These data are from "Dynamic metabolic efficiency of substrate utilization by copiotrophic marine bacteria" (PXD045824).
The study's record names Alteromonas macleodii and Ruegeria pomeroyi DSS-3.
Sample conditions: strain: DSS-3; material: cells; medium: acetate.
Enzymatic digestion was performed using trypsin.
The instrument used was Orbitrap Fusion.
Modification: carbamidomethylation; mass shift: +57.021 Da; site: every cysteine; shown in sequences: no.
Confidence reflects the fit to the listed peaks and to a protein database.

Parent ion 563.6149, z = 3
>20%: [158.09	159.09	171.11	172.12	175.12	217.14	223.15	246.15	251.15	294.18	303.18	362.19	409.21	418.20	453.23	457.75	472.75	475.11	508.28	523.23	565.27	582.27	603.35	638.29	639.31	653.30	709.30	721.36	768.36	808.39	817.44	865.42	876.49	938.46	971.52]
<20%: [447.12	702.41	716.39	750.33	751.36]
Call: KHQDEIGLEMVDFK
Confidence: almost certain
Formula: C74H117N19O24S
Theoretical neutral mass: 1687.8240 Da
Mass error: -0.6 ppm
Matched intensity: 24%
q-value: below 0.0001
Peak assignments: 294.18 = y2, 808.39 = b7, 639.31 = y5, 768.36 = y6, 409.21 = y3, 638.29 = b5, 938.46 = y8, 508.28 = y4
Probable second peptide in the scan: AADHGAWLGSGVFDGAR [z=3] - 175.12 = y1, 246.15 = y2, 303.18 = y3, 418.20 = y4, 523.23 = b6, 565.27 = y5, 709.30 = b7, 721.36 = y7, 865.42 = y9